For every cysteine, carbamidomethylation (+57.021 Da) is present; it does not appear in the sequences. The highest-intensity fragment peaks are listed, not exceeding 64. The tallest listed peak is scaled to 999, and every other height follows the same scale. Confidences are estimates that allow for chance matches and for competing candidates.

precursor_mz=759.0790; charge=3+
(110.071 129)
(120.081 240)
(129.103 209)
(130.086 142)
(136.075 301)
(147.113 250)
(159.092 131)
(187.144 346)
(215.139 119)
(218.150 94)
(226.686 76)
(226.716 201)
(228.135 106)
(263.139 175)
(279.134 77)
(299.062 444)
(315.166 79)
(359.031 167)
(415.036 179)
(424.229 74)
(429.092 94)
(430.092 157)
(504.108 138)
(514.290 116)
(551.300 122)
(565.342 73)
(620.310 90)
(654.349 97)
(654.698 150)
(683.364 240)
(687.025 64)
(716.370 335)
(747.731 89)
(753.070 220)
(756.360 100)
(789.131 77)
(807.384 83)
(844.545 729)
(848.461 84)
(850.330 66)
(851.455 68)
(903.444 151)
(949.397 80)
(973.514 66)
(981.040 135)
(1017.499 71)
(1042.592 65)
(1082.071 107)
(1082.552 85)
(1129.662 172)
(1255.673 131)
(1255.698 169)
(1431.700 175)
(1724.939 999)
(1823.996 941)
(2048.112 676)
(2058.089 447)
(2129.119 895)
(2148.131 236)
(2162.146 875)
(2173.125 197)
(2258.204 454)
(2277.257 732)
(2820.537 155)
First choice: no confident match

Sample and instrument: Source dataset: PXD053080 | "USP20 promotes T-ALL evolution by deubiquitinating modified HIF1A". Sample source (organism): Homo sapiens. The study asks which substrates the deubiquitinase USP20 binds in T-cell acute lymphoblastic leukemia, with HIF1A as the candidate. The sample: material: cell lysate immunoprecipitate; genotype: USP20-Flag overexpression; treatment: anti-Flag (USP20-Flag) pull-down. Enzyme used for proteolysis: trypsin. The instrument used was Orbitrap Exploris 480. Where isotope peaks gave a fragment's charge, it was converted to its singly charged m/z.